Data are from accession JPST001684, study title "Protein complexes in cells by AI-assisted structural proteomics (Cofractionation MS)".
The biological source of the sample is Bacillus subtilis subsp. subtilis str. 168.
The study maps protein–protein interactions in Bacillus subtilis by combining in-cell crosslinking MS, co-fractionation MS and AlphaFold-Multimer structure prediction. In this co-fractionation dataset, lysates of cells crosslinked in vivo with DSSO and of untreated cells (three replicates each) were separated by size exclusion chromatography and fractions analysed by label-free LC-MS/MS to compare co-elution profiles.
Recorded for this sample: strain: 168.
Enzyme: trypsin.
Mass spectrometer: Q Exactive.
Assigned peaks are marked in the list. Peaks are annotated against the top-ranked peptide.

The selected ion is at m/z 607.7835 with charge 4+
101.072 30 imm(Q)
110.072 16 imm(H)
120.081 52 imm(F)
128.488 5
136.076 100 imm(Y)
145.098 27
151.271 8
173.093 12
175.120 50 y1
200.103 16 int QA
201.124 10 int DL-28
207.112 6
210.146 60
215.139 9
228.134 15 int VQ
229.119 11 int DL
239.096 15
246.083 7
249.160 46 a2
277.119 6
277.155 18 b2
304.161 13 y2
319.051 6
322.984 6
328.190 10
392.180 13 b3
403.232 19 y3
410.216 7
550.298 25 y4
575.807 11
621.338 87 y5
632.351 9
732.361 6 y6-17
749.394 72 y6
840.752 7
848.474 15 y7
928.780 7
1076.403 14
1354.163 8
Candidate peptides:
- IYDPHTYEGM[+15.9949]EDLVQAFVER (confidence 0.90)
Modifications: oxidation on M10; Chemical formula: C108H158N26O36S; Calculated monoisotopic mass: 2427.1053 Da; Bond coverage: 9 of 19; Protein match: Phosphate acetyltransferase (pta, P39646); Location: 69-88; Protein's organism: Bacillus subtilis; Neutral mass: 2427.105 Da; Residues whose order the peaks leave open: I1-Y2, P4-L13